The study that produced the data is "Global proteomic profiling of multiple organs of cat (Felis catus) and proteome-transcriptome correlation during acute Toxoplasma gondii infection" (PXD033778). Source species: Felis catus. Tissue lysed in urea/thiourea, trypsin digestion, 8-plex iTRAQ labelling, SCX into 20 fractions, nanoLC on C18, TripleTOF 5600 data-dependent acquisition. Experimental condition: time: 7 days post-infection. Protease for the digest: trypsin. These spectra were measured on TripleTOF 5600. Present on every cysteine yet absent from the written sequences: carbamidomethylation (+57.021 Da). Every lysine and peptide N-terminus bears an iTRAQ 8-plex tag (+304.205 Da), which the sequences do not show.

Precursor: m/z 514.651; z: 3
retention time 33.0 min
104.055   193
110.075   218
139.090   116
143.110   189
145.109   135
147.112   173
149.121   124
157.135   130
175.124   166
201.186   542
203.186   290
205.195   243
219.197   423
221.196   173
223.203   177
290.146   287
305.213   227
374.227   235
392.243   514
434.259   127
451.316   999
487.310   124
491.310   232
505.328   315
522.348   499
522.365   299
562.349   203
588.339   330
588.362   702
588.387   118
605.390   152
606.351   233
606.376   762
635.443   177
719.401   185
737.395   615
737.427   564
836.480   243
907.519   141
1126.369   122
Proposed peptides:
1. SLTMVALAK - almost certain
Formula: C55[13C]14H124N16[15N]2O18S
Calculated monoisotopic mass: 1540.9472 Da
Matched intensity: 43%
Bonds covered: 7 of 8
Protein: Beta-lactamase-related domain-containing protein (LACTB, A0ABI7YUG0)
Residues: 170-178
Neutral mass: 1540.931 Da
Residues whose order the peaks leave open: M4-V5
Peaks accounted for: y1 +K at 451.316 | y2 +A at 522.348 | y3 +L at 635.443 | b1 +S at 392.243 | b2 +L at 505.328 | b3 +T at 606.376 | b5 +MV at 836.480 | b6 +A at 907.519 | b2-H2O at 487.310 | b3-H2O at 588.362 | b4-H2O at 719.401 | immonium M at 104.055 | whole tag at 305.213